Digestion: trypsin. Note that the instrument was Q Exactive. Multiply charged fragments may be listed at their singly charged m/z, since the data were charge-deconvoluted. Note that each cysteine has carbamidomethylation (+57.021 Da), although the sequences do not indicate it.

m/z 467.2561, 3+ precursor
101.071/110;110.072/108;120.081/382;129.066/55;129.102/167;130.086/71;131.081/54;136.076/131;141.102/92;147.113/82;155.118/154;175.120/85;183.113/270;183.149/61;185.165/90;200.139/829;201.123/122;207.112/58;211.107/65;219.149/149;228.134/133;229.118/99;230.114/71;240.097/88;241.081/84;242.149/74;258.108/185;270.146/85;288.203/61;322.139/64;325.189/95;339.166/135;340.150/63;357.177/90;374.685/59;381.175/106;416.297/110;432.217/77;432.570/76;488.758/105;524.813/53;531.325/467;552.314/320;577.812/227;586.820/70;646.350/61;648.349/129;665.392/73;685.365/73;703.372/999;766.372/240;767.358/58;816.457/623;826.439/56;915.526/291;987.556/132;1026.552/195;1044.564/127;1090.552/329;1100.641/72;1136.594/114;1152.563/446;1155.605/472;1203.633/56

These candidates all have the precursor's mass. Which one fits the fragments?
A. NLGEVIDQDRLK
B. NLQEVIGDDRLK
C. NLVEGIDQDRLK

B.

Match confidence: near certain, 99%
Annotated peaks: [(101.071, "imm. Q"), (129.102, "y1-H2O"), (130.086, "y1-NH3"), (147.113, "y1"), (200.139, "a2"), (201.123, "internal EV-CO"), (211.107, "b2-NH3"), (228.134, "b2"), (229.118, "internal EV"), (230.114, "internal QE-CO"), (240.097, "internal QE-H2O"), (242.149, "internal LQ"), (258.108, "internal QE"), (339.166, "b3-NH3"), (357.177, "internal QEV"), (416.297, "y3"), (531.325, "y4"), (577.812, "y10-H2O²⁺"), (586.820, "y10²⁺"), (646.350, "y5"), (685.365, "y6-H2O"), (703.372, "y6"), (816.457, "y7"), (915.526, "y8"), (1026.552, "y9-H2O"), (1044.564, "y9"), (1155.605, "y10-NH3")]